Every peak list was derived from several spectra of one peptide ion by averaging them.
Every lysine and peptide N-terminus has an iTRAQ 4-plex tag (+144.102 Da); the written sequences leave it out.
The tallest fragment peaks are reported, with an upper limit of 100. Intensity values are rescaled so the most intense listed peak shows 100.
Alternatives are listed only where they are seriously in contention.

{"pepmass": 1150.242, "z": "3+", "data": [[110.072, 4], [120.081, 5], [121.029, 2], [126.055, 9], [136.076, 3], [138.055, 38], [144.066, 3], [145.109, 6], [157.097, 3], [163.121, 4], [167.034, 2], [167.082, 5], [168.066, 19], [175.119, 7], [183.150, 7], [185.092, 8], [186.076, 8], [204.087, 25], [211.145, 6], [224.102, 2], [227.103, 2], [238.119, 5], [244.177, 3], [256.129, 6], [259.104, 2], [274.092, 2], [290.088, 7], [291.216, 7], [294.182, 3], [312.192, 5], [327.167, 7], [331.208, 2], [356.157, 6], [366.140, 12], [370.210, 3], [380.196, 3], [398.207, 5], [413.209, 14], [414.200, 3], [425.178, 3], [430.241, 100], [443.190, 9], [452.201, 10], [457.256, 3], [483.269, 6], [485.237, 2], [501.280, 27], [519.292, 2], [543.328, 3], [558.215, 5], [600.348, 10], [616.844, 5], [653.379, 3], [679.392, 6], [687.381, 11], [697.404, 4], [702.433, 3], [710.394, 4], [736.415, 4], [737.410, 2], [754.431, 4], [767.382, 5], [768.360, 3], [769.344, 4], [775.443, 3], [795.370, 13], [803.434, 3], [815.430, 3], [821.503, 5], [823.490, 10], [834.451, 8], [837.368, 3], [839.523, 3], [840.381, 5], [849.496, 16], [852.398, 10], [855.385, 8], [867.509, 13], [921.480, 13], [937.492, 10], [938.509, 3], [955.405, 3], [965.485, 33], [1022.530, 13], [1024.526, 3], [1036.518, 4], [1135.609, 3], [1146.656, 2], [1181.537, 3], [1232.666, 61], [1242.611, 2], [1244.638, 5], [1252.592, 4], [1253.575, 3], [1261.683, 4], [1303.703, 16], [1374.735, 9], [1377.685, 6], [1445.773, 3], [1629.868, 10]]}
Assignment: VSTS[+79.9663]PVGLPSIDPSGNSPSAAAPLTSFSGIPGTR
Match confidence: 90%
Next best: VST[+79.9663]SPVGLPSIDPSGNSPSAAAPLTSFSGIPGTR 10%
The doubt is over which residue is modified.
Mods: phosphorylation on S4 | Calculated mass: 3447.7045 Da | Bonds covered: 20 of 33
Fragment annotation (best match): 120.081 immonium F, 145.109 tag ion, 157.097 int. VG, 167.082 int. PS-H2O, 175.119 y1, 183.150 int. LP-CO, 185.092 int. PS, 211.145 int. LP, 238.119 int. PSA-H2O, 244.177 b1, 256.129 int. PSA, 259.104 int. SGN, 294.182 int. PLT-H2O, 312.192 int. PLT, 327.167 int. PSAA, 331.208 b2, 356.157 int. PSGN, 398.207 int. PSAAA, 413.209 y4-NH3, 430.241 y4, 443.190 int. PSGNS, 501.280 b4-H3PO4, 543.328 y5, 600.348 y6, 616.844 y12^2+, 687.381 y7, 697.404 b6-H3PO4, 754.431 b7-H3PO4, 767.382 a6, 795.370 b6, 815.430 y17^2+, 834.451 y8, 852.398 b7, 867.509 b8-H3PO4, 921.480 y9, 937.492 a8, 938.509 a8 iso1, 965.485 b8, 1022.530 y10, 1036.518 y22^2+, 1135.609 y11, 1232.666 y12, 1242.611 y26^2+, 1244.638 b11-H2O, 1303.703 y13, 1374.735 y14, 1377.685 b12, 1445.773 y15, 1629.868 y17

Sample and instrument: Species: Mus musculus. Ions fragmented via HCD.